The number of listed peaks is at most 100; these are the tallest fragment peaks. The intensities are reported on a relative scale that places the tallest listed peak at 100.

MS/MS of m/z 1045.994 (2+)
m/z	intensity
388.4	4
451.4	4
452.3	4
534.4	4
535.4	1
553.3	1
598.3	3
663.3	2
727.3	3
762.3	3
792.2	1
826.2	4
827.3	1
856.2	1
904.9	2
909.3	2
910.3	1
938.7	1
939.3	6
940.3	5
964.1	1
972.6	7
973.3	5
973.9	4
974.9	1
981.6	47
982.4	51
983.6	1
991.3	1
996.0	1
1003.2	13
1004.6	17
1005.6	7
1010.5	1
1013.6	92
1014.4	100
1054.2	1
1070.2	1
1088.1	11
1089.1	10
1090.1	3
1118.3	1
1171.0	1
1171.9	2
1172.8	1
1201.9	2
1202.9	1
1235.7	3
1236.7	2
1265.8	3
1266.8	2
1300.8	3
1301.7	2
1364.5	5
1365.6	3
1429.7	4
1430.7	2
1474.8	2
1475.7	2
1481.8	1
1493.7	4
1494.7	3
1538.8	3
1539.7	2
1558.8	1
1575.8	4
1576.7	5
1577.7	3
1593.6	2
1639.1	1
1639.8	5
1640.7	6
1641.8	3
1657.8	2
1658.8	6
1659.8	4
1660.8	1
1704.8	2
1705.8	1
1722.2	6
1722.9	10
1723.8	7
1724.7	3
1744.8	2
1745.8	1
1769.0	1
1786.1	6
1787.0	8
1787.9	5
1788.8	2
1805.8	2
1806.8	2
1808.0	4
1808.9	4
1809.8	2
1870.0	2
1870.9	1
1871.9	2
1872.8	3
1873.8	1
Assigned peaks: y1+ (451.4); y2+ (598.3); y3+ (727.3); y5+ (1003.2); y10+ (1538.8); y11+ (1639.8); b1+ (452.3); b5+ (826.2); b6+ (973.3); b7+ (1088.1); b9+ (1364.5); b10+ (1493.7); b11+ (1640.7); b10-H2O+ (1475.7); b5+ 13C (827.3); b9+ 13C (1365.6); b10+ 13C (1494.7); y10+ 13C (1539.7); b11+ 13C (1641.8)
Candidate peptides:
- (+304.21)-M(+15.99)TGSEFDFEEM(+15.99)K(+304.21) (high, 90%)
Calculated mass: 2089.9798 Da | Matched intensity: 14% | Cleavages seen: 8 of 11 | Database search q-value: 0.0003 | Observed mass: 2089.973 Da | Order not shown by the fragments: G3-E5, F8-E9

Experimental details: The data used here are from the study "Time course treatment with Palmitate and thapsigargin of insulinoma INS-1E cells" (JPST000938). The biological source of the sample is Rattus rattus. Sample details: material: INS-1E insulinoma cells; strain: INS-1E. The proteins were cleaved with trypsin. Fragmentation was carried out by CID, with LTQ Orbitrap Velos as the instrument. Fragment m/z values are accurate only to about 0.5.